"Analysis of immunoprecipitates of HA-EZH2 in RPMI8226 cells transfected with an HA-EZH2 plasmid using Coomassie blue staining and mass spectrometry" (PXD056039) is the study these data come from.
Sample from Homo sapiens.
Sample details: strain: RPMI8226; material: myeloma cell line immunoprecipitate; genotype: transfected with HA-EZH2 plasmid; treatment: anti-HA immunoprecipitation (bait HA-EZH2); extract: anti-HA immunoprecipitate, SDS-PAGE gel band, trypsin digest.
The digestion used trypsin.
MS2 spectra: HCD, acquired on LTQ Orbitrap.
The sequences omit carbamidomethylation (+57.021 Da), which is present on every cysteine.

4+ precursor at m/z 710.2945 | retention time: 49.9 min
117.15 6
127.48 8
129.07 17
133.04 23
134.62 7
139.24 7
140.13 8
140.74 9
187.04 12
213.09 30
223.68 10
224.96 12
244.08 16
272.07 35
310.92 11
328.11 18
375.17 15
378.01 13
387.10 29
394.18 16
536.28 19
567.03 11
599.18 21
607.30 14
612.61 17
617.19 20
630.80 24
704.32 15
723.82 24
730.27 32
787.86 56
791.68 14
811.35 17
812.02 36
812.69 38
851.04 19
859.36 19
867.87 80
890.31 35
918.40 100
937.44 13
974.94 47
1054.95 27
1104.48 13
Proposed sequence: ECDPDLCLTCGAADHWDSKNVSCK - confident
PTMs: only the fixed ones | Chemical formula: C114H176N34O43S4 | Precursor error: -0.9 ppm | Bonds covered: 13 of 23 | From protein: Histone-lysine N-methyltransferase EZH2 (EZH2, Q15910) | Residues: 579-602
Identified fragments: y3+ 394.18, y5+ 607.30, y8+ 937.44, y9+++ 375.17, y10++ 630.80, y12++ 723.82, y14++ 787.86, y15++ 867.87, y16++ 918.40, y16+++ 612.61, y17++ 974.94, y18++ 1054.95, y21+++ 812.02, b5+ 617.19, b6+ 730.27, b7+ 890.31, y15-NH3++ 859.36, b2-H2O+ 272.07, b3-H2O+ 387.10, b5-H2O+ 599.18, int GA 129.07, int DP 213.09, int DPD 328.11, Imm-C(cam) 133.04